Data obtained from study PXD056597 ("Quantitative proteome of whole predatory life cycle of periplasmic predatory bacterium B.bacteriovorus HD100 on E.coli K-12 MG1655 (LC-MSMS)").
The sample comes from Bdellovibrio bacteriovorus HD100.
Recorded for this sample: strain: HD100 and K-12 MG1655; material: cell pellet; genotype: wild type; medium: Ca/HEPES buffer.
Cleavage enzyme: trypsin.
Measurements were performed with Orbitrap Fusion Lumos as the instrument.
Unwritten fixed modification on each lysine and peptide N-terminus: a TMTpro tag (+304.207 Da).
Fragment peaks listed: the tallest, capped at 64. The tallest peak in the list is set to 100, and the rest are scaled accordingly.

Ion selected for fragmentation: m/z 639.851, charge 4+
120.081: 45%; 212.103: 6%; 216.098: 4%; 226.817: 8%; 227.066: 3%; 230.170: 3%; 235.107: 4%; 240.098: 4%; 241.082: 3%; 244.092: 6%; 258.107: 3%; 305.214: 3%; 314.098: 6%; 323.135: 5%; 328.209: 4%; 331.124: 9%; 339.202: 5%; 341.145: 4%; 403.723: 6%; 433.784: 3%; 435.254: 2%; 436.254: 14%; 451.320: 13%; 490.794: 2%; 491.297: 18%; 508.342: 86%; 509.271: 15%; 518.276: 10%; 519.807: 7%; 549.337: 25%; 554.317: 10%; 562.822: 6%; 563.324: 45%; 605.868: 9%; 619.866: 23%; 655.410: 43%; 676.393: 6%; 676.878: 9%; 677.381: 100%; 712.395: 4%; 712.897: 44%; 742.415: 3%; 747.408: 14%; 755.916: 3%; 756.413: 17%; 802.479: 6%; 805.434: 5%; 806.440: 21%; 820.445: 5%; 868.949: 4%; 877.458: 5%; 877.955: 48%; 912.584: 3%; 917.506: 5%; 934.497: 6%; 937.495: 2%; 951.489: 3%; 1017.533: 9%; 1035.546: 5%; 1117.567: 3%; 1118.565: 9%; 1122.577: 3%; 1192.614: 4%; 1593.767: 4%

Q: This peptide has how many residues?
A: The peptide is 15 residues long.

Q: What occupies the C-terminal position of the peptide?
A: Lysine, symbol K.

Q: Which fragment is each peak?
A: 451.320 (y1 +K) | 508.342 (y2 +G) | 655.410 (y3 +F) | 328.209 (y3(2+)) | 802.479 (y4 +F) | 917.506 (y5 +D) | 433.784 (b2(2+) +KE) | 491.297 (b3(2+) +D) | 519.807 (b4(2+) +G) | 563.324 (b5(2+) +S) | 619.866 (b6(2+) +I) | 677.381 (b7(2+) +D) | 712.897 (b8(2+) +A) | 756.413 (b9(2+) +S) | 820.445 (b10(2+) +Q) | 877.955 (b11(2+) +D) | 951.489 (b12(2+) +F) | 554.317 (b5-H2O(2+)) | 747.408 (b9-H2O(2+)) | 868.949 (b11-H2O(2+)) | 216.098 (int(SQ)) | 244.092 (int(QD)) | 331.124 (int(SQD)) | 120.081 (Imm-F) | 305.214 (cleaved tag)

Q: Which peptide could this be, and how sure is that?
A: KEDGSIDASQDFFGK
How sure: 99%
Competing matches: n/a

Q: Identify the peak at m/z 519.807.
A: The m/z 519.807 peak is b4(2+), meaning the first 4 residues (KEDG), charge 2+.

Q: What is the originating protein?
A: Asparagine--tRNA ligase (asnS, Q6MP15), residues 238 to 252.

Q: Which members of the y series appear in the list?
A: y1, y2, y3, y4 and y5.

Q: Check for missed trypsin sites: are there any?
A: 1 left uncut: after K1.